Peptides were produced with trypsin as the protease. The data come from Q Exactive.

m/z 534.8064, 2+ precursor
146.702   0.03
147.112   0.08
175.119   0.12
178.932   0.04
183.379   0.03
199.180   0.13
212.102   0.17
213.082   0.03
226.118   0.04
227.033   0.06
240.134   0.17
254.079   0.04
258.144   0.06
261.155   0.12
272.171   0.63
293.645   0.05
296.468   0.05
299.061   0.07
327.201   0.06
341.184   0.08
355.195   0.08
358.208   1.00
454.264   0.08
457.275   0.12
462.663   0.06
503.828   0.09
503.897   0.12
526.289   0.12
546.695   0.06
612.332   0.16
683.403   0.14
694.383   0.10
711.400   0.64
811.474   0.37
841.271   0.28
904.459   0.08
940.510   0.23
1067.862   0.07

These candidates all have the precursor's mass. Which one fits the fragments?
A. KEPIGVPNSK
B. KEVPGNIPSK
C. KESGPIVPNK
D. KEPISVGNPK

KESGPIVPNK, option C. How many b and y ions does each candidate match? 5 for A, 5 for B, 9 for C and 7 for D.

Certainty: near certain
What each peak is: 147.112 = y1+; 261.155 = y2+; 358.208 = y3+; 457.275 = y4+; 811.474 = y8+; 940.510 = y9+; 258.144 = b2+; 612.332 = b6+; 711.400 = b7+; 341.184 = y3-NH3+; 240.134 = b2-H2O+; 694.383 = b7-NH3+; 683.403 = a7+; 526.289 = precursor-NH3++; 212.102 = PN internal; 355.195 = SGPI internal